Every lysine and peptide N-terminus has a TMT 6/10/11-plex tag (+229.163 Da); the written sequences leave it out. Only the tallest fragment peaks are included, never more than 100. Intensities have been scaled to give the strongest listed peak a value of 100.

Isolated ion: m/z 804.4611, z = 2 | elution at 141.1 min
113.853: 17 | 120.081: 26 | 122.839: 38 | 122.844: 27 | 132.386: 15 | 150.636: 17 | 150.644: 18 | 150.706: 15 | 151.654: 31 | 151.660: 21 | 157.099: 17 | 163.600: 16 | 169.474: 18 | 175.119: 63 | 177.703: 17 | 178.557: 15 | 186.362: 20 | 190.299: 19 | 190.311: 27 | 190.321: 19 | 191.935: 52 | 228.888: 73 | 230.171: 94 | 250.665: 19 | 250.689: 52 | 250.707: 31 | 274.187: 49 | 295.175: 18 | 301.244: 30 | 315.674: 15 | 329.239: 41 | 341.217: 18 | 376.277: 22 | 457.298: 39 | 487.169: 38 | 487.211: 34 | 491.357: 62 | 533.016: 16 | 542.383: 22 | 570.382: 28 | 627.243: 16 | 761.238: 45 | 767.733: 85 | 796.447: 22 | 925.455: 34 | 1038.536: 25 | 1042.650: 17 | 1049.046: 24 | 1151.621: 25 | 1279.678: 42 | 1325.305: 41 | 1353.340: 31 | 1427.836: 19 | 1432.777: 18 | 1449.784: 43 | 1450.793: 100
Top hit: VQLIGFGNFEVR (confidence 99%)
Modified residues: only the fixed ones
Calculated monoisotopic mass: 1606.9034 Da
Intensity explained: 29%
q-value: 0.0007
Protein match: DNA-binding protein HU (BWR10_06645, A0A2A5L9L1)
Species: Lacticaseibacillus rhamnosus
Order not shown by the fragments: G5-E10
Peak assignments:
230.17,intact tag
175.12,y1
274.19,y2
1279.68,y11
329.24,b1
457.30,b2
925.46,y8
301.24,a1
570.38,b3
120.08,immonium F
1151.62,y10
1038.54,y9
542.38,a3

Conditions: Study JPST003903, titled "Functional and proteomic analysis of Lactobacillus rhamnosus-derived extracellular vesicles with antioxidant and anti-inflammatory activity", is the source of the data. Organism of origin: Lacticaseibacillus rhamnosus. The study compares the proteomes of naturally secreted extracellular vesicles (EVs) and artificially generated cell-derived vesicles (CDVs) from a water kefir isolate of Lactobacillus rhamnosus. The vesicle types were also compared in antioxidant and anti-inflammatory cell assays. Six samples were TMT 6-plex labelled and pooled into one LC-MS/MS run. The sample: strain: BS-Pro-8 (KCTC 15876BP); material: bacterial vesicles (extracellular vesicles and cell-derived vesicles, pooled); method: TMT 6-plex, nano-LC C18, Orbitrap Exploris 480; tmt channels: extracellular vesicles and cell-derived vesicles. For digestion, trypsin was used. Fragmentation by HCD.